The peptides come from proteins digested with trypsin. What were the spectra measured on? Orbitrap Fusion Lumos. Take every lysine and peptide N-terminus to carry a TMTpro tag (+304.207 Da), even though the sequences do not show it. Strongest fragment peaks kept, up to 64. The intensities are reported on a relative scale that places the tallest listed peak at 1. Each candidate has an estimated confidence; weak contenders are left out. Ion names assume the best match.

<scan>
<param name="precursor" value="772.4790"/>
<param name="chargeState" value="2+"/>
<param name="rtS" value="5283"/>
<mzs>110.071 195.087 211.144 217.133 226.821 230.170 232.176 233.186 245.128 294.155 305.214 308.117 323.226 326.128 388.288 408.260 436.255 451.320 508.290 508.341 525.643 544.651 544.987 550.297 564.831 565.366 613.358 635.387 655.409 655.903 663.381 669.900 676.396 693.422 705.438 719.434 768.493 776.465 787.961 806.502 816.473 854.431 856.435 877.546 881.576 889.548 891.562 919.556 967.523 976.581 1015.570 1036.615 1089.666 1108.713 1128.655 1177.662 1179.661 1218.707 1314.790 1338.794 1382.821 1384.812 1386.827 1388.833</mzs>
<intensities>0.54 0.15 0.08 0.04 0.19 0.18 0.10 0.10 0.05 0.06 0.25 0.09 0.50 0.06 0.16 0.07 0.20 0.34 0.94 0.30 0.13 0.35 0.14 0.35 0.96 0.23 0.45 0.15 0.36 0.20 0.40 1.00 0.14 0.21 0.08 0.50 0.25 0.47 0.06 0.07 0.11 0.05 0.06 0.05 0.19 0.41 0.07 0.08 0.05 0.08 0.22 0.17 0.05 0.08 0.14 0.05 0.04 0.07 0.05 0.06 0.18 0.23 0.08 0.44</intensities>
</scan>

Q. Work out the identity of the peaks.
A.
ion	m/z
intact tag	305.214
a1	408.260
b1	436.255
y1	451.320
y2	508.341
b2	550.297
a3	635.387
y3	655.409
b3	663.381
y4	768.493
b4	776.465
y5	881.576
b5	889.548
b6	1036.615
y7	1108.713

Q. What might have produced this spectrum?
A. MNILLFGK
Match probability: 99%
Other contenders: n/a

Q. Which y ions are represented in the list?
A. y1, y2, y3, y4, y5 and y7.

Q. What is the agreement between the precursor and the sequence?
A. From the calculated m/z, 772.4799, an error of -1.2 ppm follows.

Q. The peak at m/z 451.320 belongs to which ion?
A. Ion y1 is the peak at m/z 451.320: the last residue (K), charge 1+.